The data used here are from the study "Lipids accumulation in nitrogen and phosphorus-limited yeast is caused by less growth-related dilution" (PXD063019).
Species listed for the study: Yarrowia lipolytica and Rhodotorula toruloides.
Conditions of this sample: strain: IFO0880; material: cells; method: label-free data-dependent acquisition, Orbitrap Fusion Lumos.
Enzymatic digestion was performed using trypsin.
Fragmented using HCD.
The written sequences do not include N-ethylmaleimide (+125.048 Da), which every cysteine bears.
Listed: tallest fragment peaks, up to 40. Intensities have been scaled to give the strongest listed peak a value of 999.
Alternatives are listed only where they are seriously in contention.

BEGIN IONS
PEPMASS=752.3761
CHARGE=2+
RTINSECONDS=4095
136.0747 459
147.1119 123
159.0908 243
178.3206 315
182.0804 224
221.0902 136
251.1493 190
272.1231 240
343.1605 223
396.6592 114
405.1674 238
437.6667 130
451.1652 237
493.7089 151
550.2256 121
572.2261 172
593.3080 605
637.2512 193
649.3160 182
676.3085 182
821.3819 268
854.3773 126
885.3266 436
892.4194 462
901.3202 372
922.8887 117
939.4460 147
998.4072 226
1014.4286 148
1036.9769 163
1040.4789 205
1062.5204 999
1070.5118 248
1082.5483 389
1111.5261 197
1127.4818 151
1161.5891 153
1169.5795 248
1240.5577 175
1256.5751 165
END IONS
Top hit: AEAAVGIAALSEMDR
Reliability: 99%
Monoisotopic mass: 1502.7399 Da
Precursor error: -1.5 ppm
Cleavages seen: 7 of 14
Observed mass: 1502.738 Da
Ion assignments:
- b3, 272.1231
- b4, 343.1605
- y4, 550.2256
- y5, 637.2512
- y7, 821.3819
- y8, 892.4194
- y10, 1062.5204
- y11, 1161.5891